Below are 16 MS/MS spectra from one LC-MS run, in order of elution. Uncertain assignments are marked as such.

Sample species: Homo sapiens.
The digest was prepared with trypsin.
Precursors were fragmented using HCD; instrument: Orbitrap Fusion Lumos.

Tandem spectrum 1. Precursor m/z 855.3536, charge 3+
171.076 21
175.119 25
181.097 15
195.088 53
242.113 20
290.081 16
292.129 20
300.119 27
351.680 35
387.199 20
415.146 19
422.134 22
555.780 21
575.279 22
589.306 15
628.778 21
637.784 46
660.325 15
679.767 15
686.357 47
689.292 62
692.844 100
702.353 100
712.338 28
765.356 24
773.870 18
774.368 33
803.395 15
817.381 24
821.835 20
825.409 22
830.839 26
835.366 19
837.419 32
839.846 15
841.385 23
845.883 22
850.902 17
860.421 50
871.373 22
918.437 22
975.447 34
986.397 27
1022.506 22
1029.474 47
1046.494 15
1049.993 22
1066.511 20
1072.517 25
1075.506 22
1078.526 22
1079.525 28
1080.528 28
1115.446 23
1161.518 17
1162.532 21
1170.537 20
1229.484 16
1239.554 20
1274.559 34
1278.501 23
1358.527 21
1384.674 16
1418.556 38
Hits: {"RPDGEGC[+57.0215]VDENEC[+57.0215]QTKPGIC[+57.0215]EN": "high, 90%"}
Modifications: carbamidomethylation on C7, carbamidomethylation on C13 and carbamidomethylation on C20 | Calculated monoisotopic mass: 2563.0374 Da | Bond coverage: 10 of 21
Assignments: y3 422.134 | y6 689.292 | y7 817.381 | y8 918.437 | y9 1046.494 | b8 871.373 | b9 986.397 | b10 1115.446 | b11 1229.484 | b12 1358.527 | b12++ 679.767 | y9-NH3 1029.474

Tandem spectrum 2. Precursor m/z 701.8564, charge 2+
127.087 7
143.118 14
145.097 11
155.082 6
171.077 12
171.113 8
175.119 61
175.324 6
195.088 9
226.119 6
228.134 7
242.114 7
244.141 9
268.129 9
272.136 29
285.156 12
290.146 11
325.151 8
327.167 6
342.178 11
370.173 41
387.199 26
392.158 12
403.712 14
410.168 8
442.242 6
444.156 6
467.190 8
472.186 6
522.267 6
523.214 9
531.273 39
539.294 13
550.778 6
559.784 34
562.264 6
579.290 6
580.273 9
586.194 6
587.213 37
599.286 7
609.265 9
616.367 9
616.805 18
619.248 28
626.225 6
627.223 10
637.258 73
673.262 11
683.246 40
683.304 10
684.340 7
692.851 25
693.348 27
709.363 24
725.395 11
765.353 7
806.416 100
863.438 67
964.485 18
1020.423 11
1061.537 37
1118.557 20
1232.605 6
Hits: {"GLNGPTGPP[+15.9949]GPP[+15.9949]GPR": "moderate, 70%"}
Assignments: y1 175.119 | y4 442.242 | y5 539.294 | y7 709.363 | y8 806.416 | y8++ 403.712 | y9 863.438 | y10 964.485 | y11 1061.537 | y11++ 531.273 | y12 1118.557 | y12++ 559.784 | y13 1232.605 | y13++ 616.805 | b2 171.113 | b3 285.156 | b4 342.178 | y12-H2O++ 550.778 | b3-NH3 268.129 | b4-NH3 325.151 | b6-H2O 522.267 | b7-H2O 579.290 | b7-NH3 580.273 | a2 143.118 | prec-H2O++ 692.851 | prec-NH3++ 693.348 | internal GP-CO 127.087 | internal GP 155.082 | internal P[+15.9949]G 171.077 | internal LN 228.134 | internal NGPT 370.173

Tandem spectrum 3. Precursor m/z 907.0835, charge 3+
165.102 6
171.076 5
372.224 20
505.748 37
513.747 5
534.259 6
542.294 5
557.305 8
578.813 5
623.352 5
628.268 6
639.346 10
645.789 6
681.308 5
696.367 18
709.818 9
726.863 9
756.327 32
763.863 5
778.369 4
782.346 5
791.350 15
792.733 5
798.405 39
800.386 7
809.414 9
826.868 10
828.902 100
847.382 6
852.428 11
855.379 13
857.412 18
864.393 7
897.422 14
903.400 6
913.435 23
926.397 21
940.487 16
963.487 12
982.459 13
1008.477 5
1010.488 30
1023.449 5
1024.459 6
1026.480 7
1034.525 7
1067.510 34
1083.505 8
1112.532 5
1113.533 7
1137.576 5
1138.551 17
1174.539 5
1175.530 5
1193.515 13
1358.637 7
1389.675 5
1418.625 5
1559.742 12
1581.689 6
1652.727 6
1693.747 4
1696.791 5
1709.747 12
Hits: none found

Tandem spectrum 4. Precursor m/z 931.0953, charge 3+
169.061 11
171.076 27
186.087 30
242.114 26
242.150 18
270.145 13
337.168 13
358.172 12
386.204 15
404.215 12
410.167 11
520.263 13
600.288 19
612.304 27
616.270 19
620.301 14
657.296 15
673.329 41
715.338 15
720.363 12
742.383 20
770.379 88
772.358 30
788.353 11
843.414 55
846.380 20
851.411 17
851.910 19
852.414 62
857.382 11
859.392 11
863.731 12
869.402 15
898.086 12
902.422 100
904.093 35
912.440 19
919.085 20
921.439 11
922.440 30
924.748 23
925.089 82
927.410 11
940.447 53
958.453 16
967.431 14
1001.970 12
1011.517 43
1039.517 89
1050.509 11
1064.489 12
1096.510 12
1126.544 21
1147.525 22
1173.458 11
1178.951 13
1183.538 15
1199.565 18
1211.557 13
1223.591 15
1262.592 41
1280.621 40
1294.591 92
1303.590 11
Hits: {"QGPSGASGERGPP[+15.9949]GP[+15.9949]M[+15.9949]GPP[+15.9949]GLAGPP[+15.9949]GESGR": "very low, 15%", "QGPSGASGERGP[+15.9949]P[+15.9949]GPM[+15.9949]GPP[+15.9949]GLAGPP[+15.9949]GESGR": "very low, 10%", "QGPSGASGERGP[+15.9949]P[+15.9949]GP[+15.9949]MGPP[+15.9949]GLAGPP[+15.9949]GESGR": "very low, 10%"}
Assignments, taking the likeliest candidate: y7 715.338 | y7++ 358.172 | y8 772.358 | y12 1126.544 | y13 1223.591 | y13++ 612.304 | y14 1280.621 | y24++ 1147.525 | y26++ 1211.557 | y28++ 1303.590 | y28+++ 869.402 | b2 186.087 | y21-H2O++ 1001.970 | y28-H2O++ 1294.591 | b2-NH3 169.061 | b5-NH3 410.167 | b11-NH3 967.431 | prec-H2O+++ 925.089 | internal GPS 242.114 | internal GLA 242.150

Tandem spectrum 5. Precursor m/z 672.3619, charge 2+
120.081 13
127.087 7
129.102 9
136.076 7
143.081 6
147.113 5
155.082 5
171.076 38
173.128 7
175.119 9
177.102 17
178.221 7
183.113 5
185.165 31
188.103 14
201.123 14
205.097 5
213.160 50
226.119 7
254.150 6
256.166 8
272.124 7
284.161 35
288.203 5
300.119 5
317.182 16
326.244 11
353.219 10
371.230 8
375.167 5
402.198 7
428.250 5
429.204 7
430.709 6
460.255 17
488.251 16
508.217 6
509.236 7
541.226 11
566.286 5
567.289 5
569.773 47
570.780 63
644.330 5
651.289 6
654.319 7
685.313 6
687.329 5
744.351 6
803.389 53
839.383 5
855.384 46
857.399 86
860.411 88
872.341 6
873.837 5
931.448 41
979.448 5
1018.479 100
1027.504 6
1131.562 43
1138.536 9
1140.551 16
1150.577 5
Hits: {"VLISAGPSSDEIR": "very high, 99%"}
Modifications: none | Calculated monoisotopic mass: 1342.7092 Da | Bond coverage: 7 of 12
Assignments: y1 175.119 | y2 288.203 | y7 803.389 | y7++ 402.198 | y8 860.411 | y8++ 430.709 | y9 931.448 | y10 1018.479 | y11 1131.562 | y11++ 566.286 | b2 213.160 | b3 326.244 | a2 185.165 | internal AGP 226.119 | internal PSS 272.124

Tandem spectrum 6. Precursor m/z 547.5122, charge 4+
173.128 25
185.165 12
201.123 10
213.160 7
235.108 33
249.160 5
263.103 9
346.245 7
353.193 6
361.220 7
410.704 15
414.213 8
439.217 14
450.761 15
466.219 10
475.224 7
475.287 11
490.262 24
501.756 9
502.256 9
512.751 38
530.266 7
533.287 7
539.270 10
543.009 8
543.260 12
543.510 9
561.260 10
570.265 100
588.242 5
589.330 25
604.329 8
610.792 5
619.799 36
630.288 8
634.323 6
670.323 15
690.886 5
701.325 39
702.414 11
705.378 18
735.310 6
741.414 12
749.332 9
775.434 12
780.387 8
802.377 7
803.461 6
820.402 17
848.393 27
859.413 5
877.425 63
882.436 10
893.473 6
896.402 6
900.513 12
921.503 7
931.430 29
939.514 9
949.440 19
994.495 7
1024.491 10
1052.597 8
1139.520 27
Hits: {"LYHSEAFTVN[+0.9840]FGDTEEAKK": "very high, 99%"}
Modifications: deamidation on N10 | Calculated monoisotopic mass: 2186.0168 Da | Bond coverage: 13 of 18
Assignments: y3 346.245 | y4 475.287 | y5 604.329 | y6 705.378 | y6++ 353.193 | y7 820.402 | y7++ 410.704 | y8 877.425 | y8++ 439.217 | y9 1024.491 | y9++ 512.751 | y10 1139.520 | y10++ 570.265 | y11++ 619.799 | y12++ 670.323 | b3 414.213 | b5 630.288 | b6 701.325 | b7 848.393 | b8 949.440 | b8++ 475.224 | y8-H2O 859.413 | y10-H2O++ 561.260 | y11-H2O++ 610.792 | b8-H2O 931.430 | b8-H2O++ 466.219 | a2 249.160 | prec-H2O++++ 543.009 | prec-NH3++++ 543.260 | internal TV-CO 173.128 | internal TV 201.123 | internal N[+0.9840]F-CO 235.108 | internal N[+0.9840]F 263.103 | prec-NH3++++ isotope 543.510

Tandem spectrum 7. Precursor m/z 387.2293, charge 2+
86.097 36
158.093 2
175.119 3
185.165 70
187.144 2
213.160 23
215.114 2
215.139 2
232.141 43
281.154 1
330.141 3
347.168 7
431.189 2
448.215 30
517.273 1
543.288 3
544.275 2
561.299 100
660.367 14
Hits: {"LVITDGR": "very high, 99%"}
Modifications: none | Calculated monoisotopic mass: 772.4443 Da | Bond coverage: 6 of 6
Assignments: y1 175.119 | y2 232.141 | y3 347.168 | y4 448.215 | y5 561.299 | y5++ 281.154 | y6 660.367 | b2 213.160 | y1-NH3 158.093 | y2-NH3 215.114 | y3-NH3 330.141 | y4-NH3 431.189 | y5-H2O 543.288 | y5-NH3 544.275 | a2 185.165 | internal IT-CO 187.144 | internal IT 215.139 | immonium L/I 86.097

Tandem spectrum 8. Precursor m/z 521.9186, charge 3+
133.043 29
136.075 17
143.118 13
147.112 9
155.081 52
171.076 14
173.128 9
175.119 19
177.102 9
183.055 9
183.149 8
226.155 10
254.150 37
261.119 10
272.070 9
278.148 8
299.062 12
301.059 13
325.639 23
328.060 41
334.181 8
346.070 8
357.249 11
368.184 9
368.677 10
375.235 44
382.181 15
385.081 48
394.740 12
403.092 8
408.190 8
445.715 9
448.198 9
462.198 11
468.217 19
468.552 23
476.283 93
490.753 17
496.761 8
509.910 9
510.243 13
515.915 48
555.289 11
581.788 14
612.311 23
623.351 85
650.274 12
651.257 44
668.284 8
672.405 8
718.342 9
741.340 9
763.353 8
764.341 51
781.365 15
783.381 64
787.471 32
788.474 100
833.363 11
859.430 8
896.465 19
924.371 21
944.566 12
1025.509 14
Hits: {"QC[+57.0215]IHQ[+0.9840]LC[+57.0215]FTSLR": "very high, 99%"}
Modifications: carbamidomethylation on C2, deamidation on Q5 and carbamidomethylation on C7 | Calculated monoisotopic mass: 1562.7334 Da | Bond coverage: 9 of 11
Assignments: y1 175.119 | y3 375.235 | y4 476.283 | y5 623.351 | y6 783.381 | y7 896.465 | y8 1025.509 | y9++ 581.788 | y11++ 718.342 | b5 668.284 | b6 781.365 | b2-NH3 272.070 | b4-H2O++ 261.119 | b5-H2O 650.274 | b5-NH3 651.257 | b5-H2O++ 325.639 | b6-H2O 763.353 | b6-NH3 764.341 | b6-H2O++ 382.181 | b7-NH3 924.371 | b7-H2O++ 462.198 | prec-H2O+++ 515.915 | immonium C(cam) 133.043

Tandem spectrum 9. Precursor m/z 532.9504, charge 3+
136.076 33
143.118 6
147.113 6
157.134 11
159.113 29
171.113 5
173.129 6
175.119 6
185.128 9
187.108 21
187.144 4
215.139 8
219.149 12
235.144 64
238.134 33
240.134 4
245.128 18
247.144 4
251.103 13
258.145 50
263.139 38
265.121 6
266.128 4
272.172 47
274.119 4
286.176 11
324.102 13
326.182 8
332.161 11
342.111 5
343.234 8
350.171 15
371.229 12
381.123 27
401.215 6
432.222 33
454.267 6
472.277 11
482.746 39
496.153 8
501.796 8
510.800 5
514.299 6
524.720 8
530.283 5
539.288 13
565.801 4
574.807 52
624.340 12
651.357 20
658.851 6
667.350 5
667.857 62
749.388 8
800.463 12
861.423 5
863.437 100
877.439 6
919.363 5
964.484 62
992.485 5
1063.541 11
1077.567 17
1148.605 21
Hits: no peptide assigned

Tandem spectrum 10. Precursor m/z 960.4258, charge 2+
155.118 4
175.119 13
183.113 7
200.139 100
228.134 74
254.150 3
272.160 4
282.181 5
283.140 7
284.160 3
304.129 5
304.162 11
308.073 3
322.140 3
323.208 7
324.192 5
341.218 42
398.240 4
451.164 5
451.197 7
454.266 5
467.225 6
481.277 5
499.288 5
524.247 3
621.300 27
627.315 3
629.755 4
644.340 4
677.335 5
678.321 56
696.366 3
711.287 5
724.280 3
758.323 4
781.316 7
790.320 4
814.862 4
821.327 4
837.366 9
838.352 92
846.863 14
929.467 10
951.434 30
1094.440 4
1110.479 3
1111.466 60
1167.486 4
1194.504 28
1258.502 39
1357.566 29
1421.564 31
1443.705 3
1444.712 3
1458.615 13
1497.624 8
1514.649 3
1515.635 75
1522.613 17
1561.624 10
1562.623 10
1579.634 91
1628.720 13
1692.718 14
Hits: {"NLIGTYM[+15.9949]C[+57.0215]IC[+57.0215]GPGYQ[+0.9840]R": "very high, 99%"}
Modifications: oxidation on M7, carbamidomethylation on C8, carbamidomethylation on C10 and deamidation on Q15 | Calculated monoisotopic mass: 1918.8376 Da | Bond coverage: 14 of 15
Assignments: y1 175.119 | y2 304.162 | y3 467.225 | y4 524.247 | y5 621.300 | y6 678.321 | y7 838.352 | y8 951.434 | y9 1111.466 | y10 1258.502 | y10++ 629.755 | y11 1421.564 | y11++ 711.287 | y12 1522.613 | y13 1579.634 | y13++ 790.320 | y14 1692.718 | y14++ 846.863 | b2 228.134 | b3 341.218 | b4 398.240 | b5 499.288 | y7-NH3 821.327 | y9-NH3 1094.440 | y10-CH4SO 1194.504 | y11-CH4SO 1357.566 | y12-CH4SO 1458.615 | y13-CH4SO 1515.635 | y13-H2O 1561.624 | y13-CH4SO++ 758.323 | y13-H2O++ 781.316 | y14-CH4SO 1628.720 | y14-CH4SO++ 814.862 | b3-H2O 323.208 | b3-NH3 324.192 | b5-H2O 481.277 | b6-H2O 644.340 | a2 200.139 | internal IGT-H2O 254.150 | internal IGT 272.160 | internal GTY-H2O 304.129 | internal M[+15.9949]C[+57.0215] 308.073 | internal GTY 322.140 | y13-H2O isotope 1562.623

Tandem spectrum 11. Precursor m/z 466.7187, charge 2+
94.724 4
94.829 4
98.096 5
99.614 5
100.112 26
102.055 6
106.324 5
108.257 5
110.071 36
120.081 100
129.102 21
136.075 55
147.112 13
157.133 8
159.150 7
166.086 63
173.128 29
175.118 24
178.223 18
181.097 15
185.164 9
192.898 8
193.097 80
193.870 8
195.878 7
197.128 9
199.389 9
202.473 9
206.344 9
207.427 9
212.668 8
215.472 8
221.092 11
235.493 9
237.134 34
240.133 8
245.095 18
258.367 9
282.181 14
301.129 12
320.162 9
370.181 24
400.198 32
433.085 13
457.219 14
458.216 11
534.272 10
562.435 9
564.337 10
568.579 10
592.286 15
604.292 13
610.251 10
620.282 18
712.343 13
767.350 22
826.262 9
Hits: {"GYVHYFF": "high, 90%"}
Modifications: none | Calculated monoisotopic mass: 931.4228 Da | Bond coverage: 5 of 6
Assignments: y1 166.086 | y5 712.343 | b2 221.092 | b3 320.162 | b4 457.219 | b5 620.282 | b6 767.350 | a2 193.097 | a5 592.286 | internal VH 237.134 | internal HY 301.129 | internal YVH 400.198 | immonium H 110.071 | immonium F 120.081 | immonium Y 136.075

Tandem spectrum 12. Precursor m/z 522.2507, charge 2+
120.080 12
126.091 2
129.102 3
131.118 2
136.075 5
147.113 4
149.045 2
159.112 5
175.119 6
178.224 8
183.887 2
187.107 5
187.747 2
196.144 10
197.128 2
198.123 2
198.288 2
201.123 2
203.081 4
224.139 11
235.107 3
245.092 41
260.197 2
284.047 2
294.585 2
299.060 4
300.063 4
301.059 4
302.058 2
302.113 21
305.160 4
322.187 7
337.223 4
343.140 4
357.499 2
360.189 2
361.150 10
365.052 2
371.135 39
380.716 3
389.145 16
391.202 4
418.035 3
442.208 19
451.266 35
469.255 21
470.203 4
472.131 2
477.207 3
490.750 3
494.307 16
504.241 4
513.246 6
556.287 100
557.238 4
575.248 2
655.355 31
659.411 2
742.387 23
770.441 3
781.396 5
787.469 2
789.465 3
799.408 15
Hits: {"FN[-17.0265]GSVSFFR": "moderate, 75%"}
Assignments: y1 175.119 | y2 322.187 | y3 469.255 | y4 556.287 | y5 655.355 | y6 742.387 | y7 799.408 | b2 245.092 | b3 302.113 | b4 389.145 | b6 575.248 | y2-NH3 305.160 | y7-H2O 781.396 | y7-H2O++ 391.202 | b4-H2O 371.135 | b5-H2O 470.203 | b6-H2O 557.238 | a4 361.150 | prec-H2O++ 513.246 | internal SV-CO 159.112 | internal SV 187.107 | internal SF 235.107 | immonium F 120.080

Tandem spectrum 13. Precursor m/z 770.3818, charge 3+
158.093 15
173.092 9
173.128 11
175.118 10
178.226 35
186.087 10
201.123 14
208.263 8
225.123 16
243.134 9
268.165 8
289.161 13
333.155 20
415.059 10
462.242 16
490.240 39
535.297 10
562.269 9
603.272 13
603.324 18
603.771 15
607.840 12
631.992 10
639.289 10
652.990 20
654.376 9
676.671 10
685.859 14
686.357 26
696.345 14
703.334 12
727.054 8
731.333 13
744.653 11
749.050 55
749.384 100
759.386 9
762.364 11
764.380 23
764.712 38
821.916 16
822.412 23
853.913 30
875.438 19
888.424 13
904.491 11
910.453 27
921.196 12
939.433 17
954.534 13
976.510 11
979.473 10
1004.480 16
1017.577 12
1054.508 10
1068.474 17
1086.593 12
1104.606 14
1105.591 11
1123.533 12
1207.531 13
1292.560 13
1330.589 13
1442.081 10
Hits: {"LQ[-17.0265]GAHLTSILSHEEQM[+15.9949]FVNR": "moderate, 70%"}
Assignments: y1 175.118 | y2 289.161 | y4 535.297 | y7 939.433 | y8 1068.474 | y9++ 603.272 | y10 1292.560 | y11++ 703.334 | y14++ 853.913 | y15++ 910.453 | y17+++ 676.671 | b2 225.123 | b5 490.240 | b6 603.324 | b9 904.491 | b10 1017.577 | b11 1104.606 | b13++ 685.859 | y1-NH3 158.093 | y5-NH3++ 333.155 | y7-CH4SO 875.438 | y8-CH4SO 1004.480 | y14-CH4SO++ 821.916 | b7-H2O 686.357 | b11-H2O 1086.593 | a5 462.242 | prec-CH4SO+++ 749.050 | prec-H2O+++ 764.380 | prec-NH3+++ 764.712 | y9++ isotope 603.771 | prec-CH4SO+++ isotope 749.384 | y14-CH4SO++ isotope 822.412

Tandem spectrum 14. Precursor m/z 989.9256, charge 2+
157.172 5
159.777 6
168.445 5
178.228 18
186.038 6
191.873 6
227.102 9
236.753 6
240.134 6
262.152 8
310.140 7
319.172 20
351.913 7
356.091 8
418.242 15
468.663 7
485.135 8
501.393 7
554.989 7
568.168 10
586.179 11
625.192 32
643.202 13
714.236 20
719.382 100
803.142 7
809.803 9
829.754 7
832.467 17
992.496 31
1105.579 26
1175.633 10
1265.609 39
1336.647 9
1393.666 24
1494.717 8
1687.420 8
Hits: {"C[+39.9949]DPETGAC[+57.0215]LC[+57.0215]LPGFVGSR": "moderate, 70%"}
Assignments: y2 262.152 | y3 319.172 | y4 418.242 | y7 719.382 | y8 832.467 | y9 992.496 | y10 1105.579 | y11 1265.609 | y12 1336.647 | y13 1393.666 | y14 1494.717 | b3 356.091 | b4 485.135 | b5 586.179 | b6 643.202 | b7 714.236 | b5-H2O 568.168 | b6-H2O 625.192 | internal PE 227.102

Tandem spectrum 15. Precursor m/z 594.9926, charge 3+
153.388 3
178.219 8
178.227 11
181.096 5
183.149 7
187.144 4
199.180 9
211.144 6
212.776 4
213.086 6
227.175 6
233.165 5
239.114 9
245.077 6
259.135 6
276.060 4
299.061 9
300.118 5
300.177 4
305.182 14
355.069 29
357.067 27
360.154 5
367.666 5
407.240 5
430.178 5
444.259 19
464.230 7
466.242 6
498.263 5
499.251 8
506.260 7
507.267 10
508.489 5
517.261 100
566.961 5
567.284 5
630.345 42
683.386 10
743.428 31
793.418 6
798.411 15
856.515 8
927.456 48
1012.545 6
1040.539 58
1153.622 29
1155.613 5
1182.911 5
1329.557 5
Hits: {"GVIHYIDELLIPDSAK": "very high, 99%"}
Modifications: none | Calculated monoisotopic mass: 1781.9564 Da | Bond coverage: 8 of 15
Assignments: y3 305.182 | y5 517.261 | y5++ 259.135 | y6 630.345 | y7 743.428 | y8 856.515 | b4 407.240 | b6 683.386 | b7 798.411 | b8 927.456 | b8++ 464.230 | b9 1040.539 | b10 1153.622 | y5-H2O 499.251 | a9 1012.545 | internal IP-CO 183.149 | internal LL-CO 199.180 | internal IP 211.144 | internal PD 213.086 | internal LL 227.175 | internal DE 245.077 | internal PDS 300.118

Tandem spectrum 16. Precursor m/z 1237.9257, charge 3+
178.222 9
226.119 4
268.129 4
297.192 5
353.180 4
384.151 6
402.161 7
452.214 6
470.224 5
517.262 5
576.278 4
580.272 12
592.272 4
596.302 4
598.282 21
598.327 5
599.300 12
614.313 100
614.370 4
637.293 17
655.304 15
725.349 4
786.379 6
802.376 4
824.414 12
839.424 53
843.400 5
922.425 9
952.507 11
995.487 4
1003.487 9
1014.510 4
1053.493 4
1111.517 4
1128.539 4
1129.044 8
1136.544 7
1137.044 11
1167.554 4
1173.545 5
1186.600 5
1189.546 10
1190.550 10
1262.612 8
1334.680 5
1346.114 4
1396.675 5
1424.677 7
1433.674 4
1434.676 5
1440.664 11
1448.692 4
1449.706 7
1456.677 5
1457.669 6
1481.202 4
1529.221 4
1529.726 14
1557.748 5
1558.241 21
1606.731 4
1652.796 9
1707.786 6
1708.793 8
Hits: {"TGDAGPVGPP[+15.9949]GP[+15.9949]PGPPGP[+15.9949]PGPPSAGFDFSFLPQPP[+15.9949]QEK": "very low, 10%", "TGDAGPVGP[+15.9949]PGPP[+15.9949]GPPGP[+15.9949]PGPPSAGFDFSFLPQPP[+15.9949]QEK": "very low, 10%", "TGDAGPVGP[+15.9949]PGP[+15.9949]PGPPGPP[+15.9949]GPPSAGFDFSFLPQPP[+15.9949]QEK": "very low, 10%"}
Assignments, taking the likeliest candidate: y4 517.262 | y5 614.313 | y7 839.424 | y8 952.507 | y10 1186.600 | y12 1448.692 | y14 1652.796 | y21++ 1136.544 | y30++ 1529.221 | y31++ 1557.748 | b5 402.161 | b7 598.282 | b8 655.304 | b11 922.425 | b14 1189.546 | b17 1440.664 | b20 1707.786 | y5-H2O 596.302 | y6-NH3 725.349 | b5-H2O 384.151 | b7-H2O 580.272 | b8-H2O 637.293 | internal PQ 226.119 | internal GPP[+15.9949] 268.129 | internal PPSA 353.180 | y21++ isotope 1137.044 | b14 isotope 1190.550 | y30++ isotope 1529.726 | b20 isotope 1708.793